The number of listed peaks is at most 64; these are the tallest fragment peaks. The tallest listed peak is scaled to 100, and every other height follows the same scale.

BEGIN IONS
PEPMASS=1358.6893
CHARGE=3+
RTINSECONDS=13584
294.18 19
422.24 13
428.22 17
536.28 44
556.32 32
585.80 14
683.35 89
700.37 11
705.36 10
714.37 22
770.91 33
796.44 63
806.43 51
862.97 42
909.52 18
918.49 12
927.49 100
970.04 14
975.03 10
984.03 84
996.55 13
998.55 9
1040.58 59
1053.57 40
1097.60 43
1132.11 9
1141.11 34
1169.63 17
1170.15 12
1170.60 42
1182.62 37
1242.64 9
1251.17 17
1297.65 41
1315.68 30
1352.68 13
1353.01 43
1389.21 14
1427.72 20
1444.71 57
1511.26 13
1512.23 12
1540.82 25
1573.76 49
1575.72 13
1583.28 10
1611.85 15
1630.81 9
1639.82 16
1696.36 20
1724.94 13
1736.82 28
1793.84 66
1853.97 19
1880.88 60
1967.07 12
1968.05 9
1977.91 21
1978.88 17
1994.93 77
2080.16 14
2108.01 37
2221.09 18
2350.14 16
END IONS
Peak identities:
- y2 +FK, 294.18
- y3 +Q, 422.24
- y4 +N, 536.28
- y5 +F, 683.35
- y6 +I, 796.44
- y7 +I, 909.52
- y8 +S, 996.55
- y9 +G, 1053.57
- y10 +E, 1182.62
- y11 +D, 1297.65
- y12 +F, 1444.71
- y13 +E, 1573.76
- y14 +Y, 1736.82
- y15 +G, 1793.84
- y16 +S, 1880.88
- y17 +N, 1994.93
- y18 +L, 2108.01
- y19 +L, 2221.09
- y20 +E, 2350.14
- b4, 428.22
- b5 +K, 556.32
- b9, 998.55
- b11 +GD, 1170.60
- b11^2+, 585.80
- b14 +ASV, 1427.72
- b14^2+, 714.37
- b15 +I, 1540.82
- b15^2+, 770.91
- b16 +A, 1611.85
- b16^2+, 806.43
- b17 +L, 1724.94
- b17^2+, 862.97
- b18 +E, 1853.97
- b18^2+, 927.49
- b19 +L, 1967.07
- b19^2+, 984.03
- b20 +L, 2080.16
- b20^2+, 1040.58
- b21^2+ +N, 1097.60
- b22^2+ +S, 1141.11
- b23^2+ +G, 1169.63
- b24^2+ +Y, 1251.17
- b25^2+ +E, 1315.68
- b26^2+ +F, 1389.21
- b28^2+ +DE, 1511.26
- b30^2+ +GS, 1583.28
- b31^2+ +I, 1639.82
- b32^2+ +I, 1696.36
- y17-NH3, 1977.91
- b14-H2O^2+, 705.36
- b18-H2O^2+, 918.49
- b19-H2O^2+, 975.03
- b22-H2O^2+, 1132.11
- b24-NH3^2+, 1242.64
- b31-H2O^2+, 1630.81
- precursor-H2O^3+, 1352.68
- precursor-NH3^3+, 1353.01
Candidate sequences:
  DVGRKPPTFGDASVIALELLNSGYEFDEGSIIFNQFK - 0.99
Elemental formula: C186H281N45O58; Monoisotopic mass: 4073.0422 Da; Error: +0.9 ppm; Matched intensity: 95%; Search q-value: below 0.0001; Protein: ATP synthase F(1) complex subunit gamma, mitochondrial (Atp5f1c, Q91VR2); Taxon: Mus musculus; Observed mass: 4073.046 Da; Order not shown by the fragments: D1-R4, P6-F9, G10-D11, A12-V14, F36-K37

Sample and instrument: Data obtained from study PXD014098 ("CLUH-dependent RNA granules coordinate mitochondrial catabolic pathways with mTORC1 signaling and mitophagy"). The sample originates from Mus musculus. Conditions of this sample: material: primary hepatocytes; genotype: liver-specific Cluh knockout. Proteolytic enzyme: trypsin. For these measurements the instrument was Q Exactive and fragmentation was done by HCD.